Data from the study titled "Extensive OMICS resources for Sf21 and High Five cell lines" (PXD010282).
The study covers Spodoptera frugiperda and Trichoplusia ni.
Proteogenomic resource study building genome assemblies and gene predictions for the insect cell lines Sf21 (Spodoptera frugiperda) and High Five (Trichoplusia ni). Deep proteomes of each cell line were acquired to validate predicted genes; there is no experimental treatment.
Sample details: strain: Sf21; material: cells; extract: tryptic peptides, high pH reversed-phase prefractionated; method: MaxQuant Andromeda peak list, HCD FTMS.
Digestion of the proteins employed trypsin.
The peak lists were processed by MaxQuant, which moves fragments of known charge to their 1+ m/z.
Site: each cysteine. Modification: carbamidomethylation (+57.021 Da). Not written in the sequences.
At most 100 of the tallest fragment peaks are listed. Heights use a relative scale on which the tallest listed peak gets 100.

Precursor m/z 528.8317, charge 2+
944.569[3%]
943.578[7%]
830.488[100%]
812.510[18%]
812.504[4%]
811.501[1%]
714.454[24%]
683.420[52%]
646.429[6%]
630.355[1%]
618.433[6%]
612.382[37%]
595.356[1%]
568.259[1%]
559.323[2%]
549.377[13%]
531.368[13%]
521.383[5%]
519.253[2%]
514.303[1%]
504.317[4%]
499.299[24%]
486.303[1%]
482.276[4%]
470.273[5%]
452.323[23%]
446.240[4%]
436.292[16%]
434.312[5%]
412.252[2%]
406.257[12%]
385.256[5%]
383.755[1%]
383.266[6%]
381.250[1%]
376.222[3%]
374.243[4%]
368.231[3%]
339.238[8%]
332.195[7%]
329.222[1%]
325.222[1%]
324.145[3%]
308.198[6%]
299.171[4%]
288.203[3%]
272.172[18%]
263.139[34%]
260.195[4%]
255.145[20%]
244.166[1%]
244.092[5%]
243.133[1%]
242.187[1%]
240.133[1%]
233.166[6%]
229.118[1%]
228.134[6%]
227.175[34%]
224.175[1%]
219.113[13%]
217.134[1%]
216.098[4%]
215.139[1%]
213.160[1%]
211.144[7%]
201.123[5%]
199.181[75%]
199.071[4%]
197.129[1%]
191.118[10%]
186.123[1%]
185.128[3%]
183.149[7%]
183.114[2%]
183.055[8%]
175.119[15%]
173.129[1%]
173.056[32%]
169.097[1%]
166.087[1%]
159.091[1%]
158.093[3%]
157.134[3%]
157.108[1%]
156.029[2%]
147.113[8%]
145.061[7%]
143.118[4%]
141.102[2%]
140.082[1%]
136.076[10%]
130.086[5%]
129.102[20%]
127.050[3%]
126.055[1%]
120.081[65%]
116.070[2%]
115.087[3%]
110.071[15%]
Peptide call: LLFALNLPR
Confidence in the match: 0.99
Modified residues: none
Calculated mass: 1055.6492 Da
Precursor mass error: -0.3 ppm
Explained intensity: 57%
Bonds covered: 8 of 8
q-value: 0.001
Residues whose order the peaks leave open: none
Fragment annotation: [(120.081, "imm F"), (157.108, "y1-H2O+"), (157.134, "internal AL-CO"), (158.093, "y1-NH3+"), (175.119, "y1+"), (183.149, "internal LP-CO"), (185.128, "internal AL"), (191.118, "internal FA-CO"), (199.181, "a2+"), (211.144, "internal LP"), (219.113, "internal FA"), (227.175, "b2+"), (228.134, "internal LN"), (255.145, "y2-NH3+"), (272.172, "y2+"), (299.171, "internal ALN"), (332.195, "internal LFA"), (368.231, "y3-NH3+"), (374.243, "b3+"), (385.256, "y3+"), (446.240, "internal FALN"), (482.276, "y4-NH3+"), (499.299, "y4+"), (595.356, "y5-NH3+"), (612.382, "y5+"), (683.420, "y6+"), (830.488, "y7+"), (943.578, "y8+")]